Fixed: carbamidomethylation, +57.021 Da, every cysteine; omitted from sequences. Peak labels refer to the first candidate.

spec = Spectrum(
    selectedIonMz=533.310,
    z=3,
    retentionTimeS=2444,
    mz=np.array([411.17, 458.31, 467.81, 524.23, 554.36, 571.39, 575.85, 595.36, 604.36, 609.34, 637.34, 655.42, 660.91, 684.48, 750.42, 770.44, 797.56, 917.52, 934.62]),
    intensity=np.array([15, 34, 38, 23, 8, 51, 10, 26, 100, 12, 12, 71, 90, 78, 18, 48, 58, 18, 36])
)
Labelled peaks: 604.36 [y11++]; 660.91 [y12++]; 684.48 [y6]; 797.56 [y7]; 571.39 [y5]; 467.81 [y8++]; 934.62 [y8]; 458.31 [y4]; 595.36 [y11-H2O++]; 411.17 [int(GSEH)]; 575.85 [y10++]; 554.36 [y5-NH3]
Possible peptides:
- NYIGSEHLLLGLLR: 99%
Molecular formula: C73H120N20O20
Calculated mass: 1596.8988 Da
Share of listed intensity explained: 73%
Measured neutral mass: 1596.908 Da
Cleavage: one end was not made by the enzyme
Residues the ladder does not order: N1-Y2, S5-E6, G11-R14

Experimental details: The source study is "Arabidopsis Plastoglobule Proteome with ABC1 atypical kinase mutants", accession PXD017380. The sample under study is from Arabidopsis thaliana. Experimental condition: strain: Col-0; time: 2.5 weeks growth; medium: soil, 16 hour photoperiod. For digestion, trypsin was used. For these measurements the instrument was Q Exactive.